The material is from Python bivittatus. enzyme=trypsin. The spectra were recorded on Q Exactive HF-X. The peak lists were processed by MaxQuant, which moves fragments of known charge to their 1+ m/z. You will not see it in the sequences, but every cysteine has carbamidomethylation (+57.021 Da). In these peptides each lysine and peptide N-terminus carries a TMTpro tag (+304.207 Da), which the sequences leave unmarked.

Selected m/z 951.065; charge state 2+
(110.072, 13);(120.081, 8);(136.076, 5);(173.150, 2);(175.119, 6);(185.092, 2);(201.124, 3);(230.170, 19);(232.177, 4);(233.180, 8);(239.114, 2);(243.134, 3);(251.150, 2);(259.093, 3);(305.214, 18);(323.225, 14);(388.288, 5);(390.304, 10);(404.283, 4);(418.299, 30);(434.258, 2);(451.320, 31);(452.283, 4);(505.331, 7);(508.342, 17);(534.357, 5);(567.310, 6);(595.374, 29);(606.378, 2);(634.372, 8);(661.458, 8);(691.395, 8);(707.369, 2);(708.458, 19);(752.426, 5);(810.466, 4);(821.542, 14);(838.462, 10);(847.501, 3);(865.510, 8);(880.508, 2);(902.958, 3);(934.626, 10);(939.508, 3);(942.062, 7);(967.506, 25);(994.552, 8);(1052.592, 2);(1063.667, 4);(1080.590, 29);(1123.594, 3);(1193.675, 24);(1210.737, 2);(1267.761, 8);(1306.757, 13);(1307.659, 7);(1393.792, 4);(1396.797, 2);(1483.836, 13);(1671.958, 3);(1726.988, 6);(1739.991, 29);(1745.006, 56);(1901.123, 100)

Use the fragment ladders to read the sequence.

Converting the precursor at m/z 951.065 (2+) to neutral mass gives 1900.115 Da.

y fragments, read from the C-terminus, starting with one water and one proton (19.018):
y1 451.320: +432.302 = K(+304.21)
y2 508.342: +57.022 = G
y3 595.374: +87.032 = S
y4 708.458: +113.084 = L/I
y5 821.542: +113.084 = L/I
y6 934.626: +113.084 = L/I
y7 1063.667: +129.041 = E
y8 1210.737: +147.070 = F
y9 1267.761: +57.024 = G
y10 1396.797: +129.036 = E
y11 1483.836: +87.039 = S
Gap between the last y ion and the whole peptide (MH+): 417.29 = L/I with the terminal +304.21

b series, N-terminal residue first, counted from a proton (1.007):
b1 418.299: +417.292 = L/I with the terminal +304.21
b2 505.331: +87.032 = S
b3 634.372: +129.041 = E
b4 691.395: +57.023 = G
b5 838.462: +147.067 = F
b6 967.506: +129.044 = E
b7 1080.590: +113.084 = L/I
b8 1193.675: +113.085 = L/I
b9 1306.757: +113.082 = L/I
b10 1393.792: +87.035 = S
Whole peptide (MH+, less water) minus the last b ion: 489.32 = a gap that may be G + K(+304.21) (this step gives no order)

The matched peptide is ISEGFELLLSGK, calculated mass 1900.117 Da. Caveat: nothing in these steps tells L from I.

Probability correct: 99%
Explained peaks: 120.081 = imm(F); 201.124 = LS internal; 243.134 = EL internal; 305.214 = tag ion; 390.304 = a1+; 418.299 = b1+; 451.320 = y1+; 505.331 = b2+; 508.342 = y2+; 595.374 = y3+; 606.378 = a3+; 634.372 = b3+; 691.395 = b4+; 708.458 = y4+; 810.466 = a5+; 821.542 = y5+; 838.462 = b5+; 934.626 = y6+; 939.508 = a6+; 942.062 = p-H2O++; 967.506 = b6+; 1052.592 = a7+; 1063.667 = y7+; 1080.590 = b7+; 1193.675 = b8+; 1210.737 = y8+; 1267.761 = y9+; 1306.757 = b9+; 1393.792 = b10+; 1396.797 = y10+; 1483.836 = y11+; 1901.123 = p+